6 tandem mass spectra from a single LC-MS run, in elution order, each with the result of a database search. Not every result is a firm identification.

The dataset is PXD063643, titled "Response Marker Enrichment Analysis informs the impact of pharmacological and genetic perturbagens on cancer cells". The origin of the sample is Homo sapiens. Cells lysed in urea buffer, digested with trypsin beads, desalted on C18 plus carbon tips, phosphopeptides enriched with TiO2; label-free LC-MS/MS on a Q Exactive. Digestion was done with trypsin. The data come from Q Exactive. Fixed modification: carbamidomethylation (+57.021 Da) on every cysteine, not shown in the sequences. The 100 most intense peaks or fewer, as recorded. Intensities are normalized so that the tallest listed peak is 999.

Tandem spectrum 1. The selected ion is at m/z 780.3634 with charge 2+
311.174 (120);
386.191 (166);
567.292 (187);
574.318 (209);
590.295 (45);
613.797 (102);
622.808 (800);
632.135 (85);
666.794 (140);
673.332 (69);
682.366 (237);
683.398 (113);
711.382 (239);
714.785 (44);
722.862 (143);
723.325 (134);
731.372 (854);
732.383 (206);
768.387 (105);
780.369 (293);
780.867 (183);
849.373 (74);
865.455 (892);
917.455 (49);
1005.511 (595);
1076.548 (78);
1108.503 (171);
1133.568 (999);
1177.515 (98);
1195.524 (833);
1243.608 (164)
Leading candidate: VTQGAAS[Phospho]PGHGIQEK
Certainty: 0.99
PTMs: phosphorylation on S7; Share of listed intensity explained: 56%; Measured neutral mass: 1558.712 Da
Fragment assignments: [(574.32, "y5+"), (711.38, "y6+"), (768.39, "y7+"), (865.46, "y8+"), (1005.51, "y10-H3PO4+"), (1076.55, "y11-H3PO4+"), (1133.57, "y12-H3PO4+"), (567.29, "y12-H3PO4++"), (311.17, "b3-H2O+"), (731.37, "prec-H3PO4++"), (780.37, "prec++"), (780.87, "prec++ iso1")]

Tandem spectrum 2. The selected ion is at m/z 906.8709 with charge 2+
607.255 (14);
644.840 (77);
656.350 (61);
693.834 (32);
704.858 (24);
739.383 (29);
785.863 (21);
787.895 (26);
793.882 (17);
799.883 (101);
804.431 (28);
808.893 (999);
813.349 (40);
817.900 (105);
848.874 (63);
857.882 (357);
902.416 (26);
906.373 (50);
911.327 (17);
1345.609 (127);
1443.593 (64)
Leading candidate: SGS[Phospho]DAGEARPPTPAS[Phospho]PR
Certainty: 0.50
Alternatives: S[Phospho]GSDAGEARPPTPAS[Phospho]PR 0.30
Too few site-determining ions to place the modification firmly.
Measured neutral mass: 1811.727 Da
Fragment assignments, taking the likeliest candidate: [(607.26, "y5+"), (902.42, "y8+"), (693.83, "y13++"), (911.33, "b9+"), (804.43, "y8-H3PO4+"), (644.84, "y13-H3PO4++"), (785.86, "y15-H3PO4++"), (813.35, "b9-H3PO4+"), (1443.59, "b15-H3PO4+"), (857.88, "prec-H3PO4++")]

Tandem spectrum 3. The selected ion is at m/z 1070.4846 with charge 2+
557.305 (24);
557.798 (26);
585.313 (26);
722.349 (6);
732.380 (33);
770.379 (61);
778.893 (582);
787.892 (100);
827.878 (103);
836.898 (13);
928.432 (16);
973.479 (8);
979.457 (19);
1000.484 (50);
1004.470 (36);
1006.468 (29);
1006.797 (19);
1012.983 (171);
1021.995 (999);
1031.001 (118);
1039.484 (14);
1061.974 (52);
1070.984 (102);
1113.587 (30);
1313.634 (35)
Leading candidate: LQEDPNYS[Phospho]PQRFPNAQR
Certainty: 0.90
PTMs: phosphorylation on S8; Share of listed intensity explained: 32%; Measured neutral mass: 2138.955 Da
Fragment assignments: [(585.31, "y5+"), (732.38, "y6+"), (1113.59, "y9+"), (557.31, "y9++"), (827.88, "y13++"), (778.89, "y13-H3PO4++"), (1061.97, "prec-NH3++")]

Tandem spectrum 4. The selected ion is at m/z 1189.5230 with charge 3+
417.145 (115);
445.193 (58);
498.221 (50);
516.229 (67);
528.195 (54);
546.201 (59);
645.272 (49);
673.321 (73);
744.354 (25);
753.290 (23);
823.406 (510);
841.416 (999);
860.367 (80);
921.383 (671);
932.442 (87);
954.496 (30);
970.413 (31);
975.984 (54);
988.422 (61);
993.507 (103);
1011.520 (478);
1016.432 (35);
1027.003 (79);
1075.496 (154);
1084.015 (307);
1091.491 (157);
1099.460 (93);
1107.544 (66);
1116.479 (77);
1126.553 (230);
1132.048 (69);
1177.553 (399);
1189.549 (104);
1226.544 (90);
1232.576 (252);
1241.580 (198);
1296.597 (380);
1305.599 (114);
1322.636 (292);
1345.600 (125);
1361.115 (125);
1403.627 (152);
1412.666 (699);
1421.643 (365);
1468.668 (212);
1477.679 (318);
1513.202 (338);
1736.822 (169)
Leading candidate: VSEEAESQQQWDTSKGEQVSQNGLPAEQGS[Phospho]PR
Certainty: 0.80
Alternatives: VSEEAESQQQWDTSKGEQVS[Phospho]QNGLPAEQGSPR 0.05
Too few site-determining ions to place the modification firmly.
Measured neutral mass: 3565.547 Da
Fragment assignments, taking the likeliest candidate: [(753.29, "y6+"), (921.38, "y8+"), (1091.49, "y10+"), (1075.50, "y20++"), (445.19, "b4+"), (516.23, "b5+"), (645.27, "b6+"), (860.37, "b8+"), (988.42, "b9+"), (1116.48, "b10+"), (823.41, "y8-H3PO4+"), (993.51, "y10-H3PO4+"), (1107.54, "y11-H3PO4+"), (1322.64, "y13-H3PO4+"), (975.98, "y19-H3PO4++"), (1084.02, "y21-H3PO4++"), (1345.60, "y24-NH3++"), (1412.67, "y26-H3PO4++"), (498.22, "b5-H2O+"), (970.41, "b9-H2O+"), (1099.46, "b10-NH3+")]

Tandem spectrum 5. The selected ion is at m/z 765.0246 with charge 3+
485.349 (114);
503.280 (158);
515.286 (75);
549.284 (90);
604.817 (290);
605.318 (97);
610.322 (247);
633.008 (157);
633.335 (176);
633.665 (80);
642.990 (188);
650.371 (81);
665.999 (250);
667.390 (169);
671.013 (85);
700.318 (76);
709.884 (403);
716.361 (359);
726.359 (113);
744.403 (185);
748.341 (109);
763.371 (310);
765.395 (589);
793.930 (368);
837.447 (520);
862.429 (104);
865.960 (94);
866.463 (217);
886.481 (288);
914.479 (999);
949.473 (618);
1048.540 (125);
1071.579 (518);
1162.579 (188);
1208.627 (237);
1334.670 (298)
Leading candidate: TVS[Phospho]PGSVS[Phospho]PIHGQGQVVENLK
Certainty: 0.75
Alternatives: T[Phospho]VSPGSVS[Phospho]PIHGQGQVVENLK 0.15
Too few site-determining ions to place the modification firmly.
Measured neutral mass: 2292.052 Da
Fragment assignments, taking the likeliest candidate: [(503.28, "y4+"), (1071.58, "y10+"), (1208.63, "y11+"), (604.82, "y11++"), (709.88, "y13++"), (793.93, "y15-H3PO4++"), (837.45, "y16-H3PO4++"), (865.96, "y17-H3PO4++"), (914.48, "y18-H3PO4++"), (605.32, "y11++ iso1")]

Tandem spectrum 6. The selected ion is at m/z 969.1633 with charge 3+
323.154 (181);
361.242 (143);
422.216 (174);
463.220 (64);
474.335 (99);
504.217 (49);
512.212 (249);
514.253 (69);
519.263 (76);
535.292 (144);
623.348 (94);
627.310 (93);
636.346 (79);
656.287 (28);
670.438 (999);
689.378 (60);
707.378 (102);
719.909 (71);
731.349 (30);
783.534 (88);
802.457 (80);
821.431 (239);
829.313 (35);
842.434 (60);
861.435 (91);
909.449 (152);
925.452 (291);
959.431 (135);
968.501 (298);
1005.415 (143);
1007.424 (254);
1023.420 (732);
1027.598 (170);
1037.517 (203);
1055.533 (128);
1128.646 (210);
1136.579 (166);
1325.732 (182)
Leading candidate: NHAVLTANFSVTNLS[Phospho]QTDEIPVLTLK
Certainty: 0.85
Alternatives: NHAVLTANFS[Phospho]VTNLSQTDEIPVLTLK 0.10
Too few site-determining ions to place the modification firmly.
PTMs: phosphorylation on S15; Share of listed intensity explained: 52%; Measured neutral mass: 2904.468 Da
Fragment assignments, taking the likeliest candidate: [(361.24, "y3+"), (474.34, "y4+"), (670.44, "y6+"), (783.53, "y7+"), (1027.60, "y9+"), (1128.65, "y10+"), (422.22, "b4+"), (535.29, "b5+"), (636.35, "b6+"), (707.38, "b7+"), (821.43, "b8+"), (1055.53, "b10+"), (1325.73, "y12-H3PO4+"), (719.91, "y13-H3PO4++"), (689.38, "b7-H2O+"), (1037.52, "b10-H2O+"), (519.26, "b10-H2O++"), (1136.58, "b11-H2O+")]